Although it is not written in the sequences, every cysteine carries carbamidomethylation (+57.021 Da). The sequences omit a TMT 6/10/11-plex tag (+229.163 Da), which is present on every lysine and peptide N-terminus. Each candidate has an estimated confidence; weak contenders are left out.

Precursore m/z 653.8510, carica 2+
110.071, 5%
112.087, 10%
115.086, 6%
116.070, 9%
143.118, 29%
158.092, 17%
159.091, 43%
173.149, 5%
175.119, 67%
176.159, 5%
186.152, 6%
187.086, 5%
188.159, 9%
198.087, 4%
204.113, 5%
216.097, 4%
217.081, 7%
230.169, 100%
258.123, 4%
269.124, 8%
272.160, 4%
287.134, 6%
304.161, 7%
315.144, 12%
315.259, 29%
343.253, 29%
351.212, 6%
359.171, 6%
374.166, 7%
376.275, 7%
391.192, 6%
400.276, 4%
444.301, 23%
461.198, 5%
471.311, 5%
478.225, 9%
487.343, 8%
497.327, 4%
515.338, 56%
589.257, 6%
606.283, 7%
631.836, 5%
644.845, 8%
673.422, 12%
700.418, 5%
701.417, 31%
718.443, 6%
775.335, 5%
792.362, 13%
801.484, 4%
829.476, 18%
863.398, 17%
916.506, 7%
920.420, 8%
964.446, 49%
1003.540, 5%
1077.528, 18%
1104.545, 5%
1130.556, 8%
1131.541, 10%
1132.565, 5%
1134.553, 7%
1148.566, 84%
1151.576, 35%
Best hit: ITAWQSSER
Reliability: secure
Could also be: none found
Modifications: only the fixed ones; Monoisotopic mass: 1305.6880 Da; Matched intensity: 67%; Bond coverage: 8 of 8; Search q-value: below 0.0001; Source protein: Tiggrin (Tig, Q9VMD9); Residues: 561-569; Protein's organism: Drosophila melanogaster; Measured neutral mass: 1305.687 Da; Residues whose order the peaks leave open: none
Peak assignments: R-NH3 immonium at 112.09, y1-NH3 at 158.09, W immonium at 159.09, y1 at 175.12, int QS-H2O at 198.09, int QS at 216.10, int SE at 217.08, cleaved tag at 230.17, int AW at 258.12, y2-NH3 at 287.13, y2 at 304.16, int WQ at 315.14, a1 at 315.26, b1 at 343.25, int TAW at 359.17, y3-NH3 at 374.17, y3 at 391.19, b2 at 444.30, y4-NH3 at 461.20, y4 at 478.23, a3 at 487.34, b3-H2O at 497.33, b3 at 515.34, y5-NH3 at 589.26, y5 at 606.28, p-H2O++ at 644.85, a4 at 673.42, b4 at 701.42, y6-NH3 at 775.34, y6 at 792.36, a5 at 801.48, b5 at 829.48, y7 at 863.40, b6 at 916.51, y8 at 964.45, b7 at 1003.54

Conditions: Species sampled: Drosophila melanogaster. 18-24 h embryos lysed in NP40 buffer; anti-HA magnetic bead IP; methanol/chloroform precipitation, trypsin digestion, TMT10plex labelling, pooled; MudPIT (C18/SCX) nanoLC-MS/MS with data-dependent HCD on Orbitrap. Recorded for this sample: material: embryos; time: 18-24 h after egg laying; extract: anti-HA immunoprecipitation; mixed conditions: BRWD3-HA IP and Oregon-R control IP, 3 replicates each. Proteolysis was carried out with trypsin. MS/MS on Orbitrap Fusion, fragmentation by HCD.